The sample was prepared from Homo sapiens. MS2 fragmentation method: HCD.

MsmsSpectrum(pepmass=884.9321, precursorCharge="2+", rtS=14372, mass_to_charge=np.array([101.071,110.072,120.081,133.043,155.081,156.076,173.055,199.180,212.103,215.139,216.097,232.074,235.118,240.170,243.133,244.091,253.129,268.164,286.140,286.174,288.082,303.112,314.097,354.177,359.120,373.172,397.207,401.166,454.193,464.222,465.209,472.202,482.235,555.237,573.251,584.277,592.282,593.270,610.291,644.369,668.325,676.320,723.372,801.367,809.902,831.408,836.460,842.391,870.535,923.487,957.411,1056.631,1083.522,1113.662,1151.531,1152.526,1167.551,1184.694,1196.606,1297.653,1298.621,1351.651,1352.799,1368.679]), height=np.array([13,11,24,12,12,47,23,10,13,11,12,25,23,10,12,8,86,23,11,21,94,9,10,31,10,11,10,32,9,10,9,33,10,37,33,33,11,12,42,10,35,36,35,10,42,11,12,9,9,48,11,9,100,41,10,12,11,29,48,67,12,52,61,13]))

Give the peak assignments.
y1	156.076
y2	253.129
y3	354.177
y4	482.235
y5	610.291
y6	723.372
y7	836.460
y8	923.487
y9	1083.522
y10	1196.606
y11	1297.653
y12	1368.679
b2	173.055
b3	288.082
b4	401.166
b5	472.202
b6	573.251
y2-H2O	235.118
y4-H2O	464.222
y4-NH3	465.209
y5-H2O	592.282
y5-NH3	593.270
b5-H2O	454.193
b6-H2O	555.237
b7-H2O	668.325
a4	373.172
int. TL	215.139
int. LAT-H2O	268.164
int. GDL	286.140
int. LAT	286.174
Q immonium	101.071
H immonium	110.072
C(cam) immonium	133.043

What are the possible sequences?
* DGDLATLC[Carbamidomethyl]SLLQQTPH [0.99]

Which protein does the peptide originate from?
Ankyrin repeat domain-containing protein 10 (ANKRD10, Q9NXR5), residues 32 to 47.

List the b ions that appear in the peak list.
b2, b3, b4, b5 and b6.